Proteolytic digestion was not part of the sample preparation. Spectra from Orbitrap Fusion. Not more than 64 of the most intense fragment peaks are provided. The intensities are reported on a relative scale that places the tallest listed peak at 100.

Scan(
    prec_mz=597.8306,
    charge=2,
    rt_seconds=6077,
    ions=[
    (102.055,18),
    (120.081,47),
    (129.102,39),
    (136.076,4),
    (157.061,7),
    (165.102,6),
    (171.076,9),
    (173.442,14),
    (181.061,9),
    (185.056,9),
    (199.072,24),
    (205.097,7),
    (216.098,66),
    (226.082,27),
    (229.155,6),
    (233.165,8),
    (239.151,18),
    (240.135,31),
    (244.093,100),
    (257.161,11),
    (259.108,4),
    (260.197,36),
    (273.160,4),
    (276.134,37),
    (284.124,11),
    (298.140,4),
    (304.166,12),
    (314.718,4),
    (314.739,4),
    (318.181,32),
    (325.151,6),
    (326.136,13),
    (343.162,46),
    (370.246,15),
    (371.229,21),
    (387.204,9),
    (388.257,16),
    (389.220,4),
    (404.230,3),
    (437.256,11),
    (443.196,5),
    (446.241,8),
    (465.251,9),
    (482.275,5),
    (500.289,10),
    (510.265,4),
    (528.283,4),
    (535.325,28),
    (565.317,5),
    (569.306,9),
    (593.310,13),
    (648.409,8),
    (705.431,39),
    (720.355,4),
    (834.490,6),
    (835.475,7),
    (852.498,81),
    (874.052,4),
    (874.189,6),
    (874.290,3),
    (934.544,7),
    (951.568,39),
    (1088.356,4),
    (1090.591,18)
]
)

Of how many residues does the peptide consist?
Length: 10 residues.

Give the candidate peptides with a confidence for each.
* NEVFGLFQKL 99%

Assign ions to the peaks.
{"102.055": "immonium E", "120.081": "immonium F", "205.097": "int(FG)", "216.098": "a2", "226.082": "b2-H2O", "244.093": "b2", "257.161": "int(QK)", "260.197": "y2", "276.134": "int(FQ)", "304.166": "int(VFG)", "318.181": "int(FGL)", "325.151": "b3-H2O", "326.136": "b3-NH3", "343.162": "b3", "370.246": "y3-H2O", "371.229": "y3-NH3", "388.257": "y3", "389.220": "int(LFQ)", "404.230": "int(FQK)", "446.241": "int(GLFQ)", "465.251": "int(FGLF)", "535.325": "y4", "648.409": "y5", "705.431": "y6", "835.475": "y7-NH3", "852.498": "y7", "934.544": "y8-NH3", "951.568": "y8"}

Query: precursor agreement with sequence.
Calculation gives m/z 597.8295, hence an error of +1.8 ppm.

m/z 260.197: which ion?
m/z 260.197, ion y2, the last 2 residues (KL), charge 1+.

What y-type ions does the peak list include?
y2, y3, y4, y5, y6, y7 and y8.

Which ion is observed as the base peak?
m/z 244.093 is identified as b2, representing the first 2 residues (NE), charge 1+.